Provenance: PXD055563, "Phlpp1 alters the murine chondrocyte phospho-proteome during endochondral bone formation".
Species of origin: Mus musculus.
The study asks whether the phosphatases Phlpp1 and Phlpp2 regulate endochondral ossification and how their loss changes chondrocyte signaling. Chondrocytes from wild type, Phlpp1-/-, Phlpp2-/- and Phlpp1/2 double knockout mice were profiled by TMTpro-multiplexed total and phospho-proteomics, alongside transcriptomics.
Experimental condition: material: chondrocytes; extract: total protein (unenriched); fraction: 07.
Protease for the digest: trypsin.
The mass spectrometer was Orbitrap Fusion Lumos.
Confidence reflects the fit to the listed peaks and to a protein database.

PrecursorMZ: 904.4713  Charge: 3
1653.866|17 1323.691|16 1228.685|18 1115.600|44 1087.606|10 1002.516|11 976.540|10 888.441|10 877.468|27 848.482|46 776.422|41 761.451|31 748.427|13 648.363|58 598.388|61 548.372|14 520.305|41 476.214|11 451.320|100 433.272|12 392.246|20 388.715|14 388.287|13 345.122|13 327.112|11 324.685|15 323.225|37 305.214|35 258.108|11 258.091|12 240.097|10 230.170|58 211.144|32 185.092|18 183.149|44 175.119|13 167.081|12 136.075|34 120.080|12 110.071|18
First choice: (+304.21)-SQQQEPLLC(+57.02)PSYQSYFK(+304.21) 99%
Modified residues: a TMTpro tag on the N-terminus, carbamidomethylation on C9 and a TMTpro tag on K17
Mass error: -0.0 ppm
Bond coverage: 13 of 16
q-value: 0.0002
Stretches of unproven order: E5-P6, P10-Y12
Peak labels: 451.32 y1 | 598.39 y2 | 648.36 b3 | 848.48 y4 | 1115.60 b7 | 183.15 internal PL-CO | 776.42 b4 | 520.31 b2 | 305.21 tag ion | 136.08 Y immonium | 211.14 internal PL | 761.45 y3 | 392.25 b1 | 185.09 internal PS | 1228.69 b8 | 1323.69 y8 | 345.12 internal C(+57.02)PS | 748.43 a4 | 258.09 internal C(+57.02)P | 167.08 internal PS-H2O | 120.08 F immonium | 258.11 internal QE | 476.21 internal PSYQ | 327.11 internal C(+57.02)PS-H2O | 1002.52 b6 | 976.54 y5 | 888.44 b5-NH3 | 1087.61 a7 | 240.10 internal QE-H2O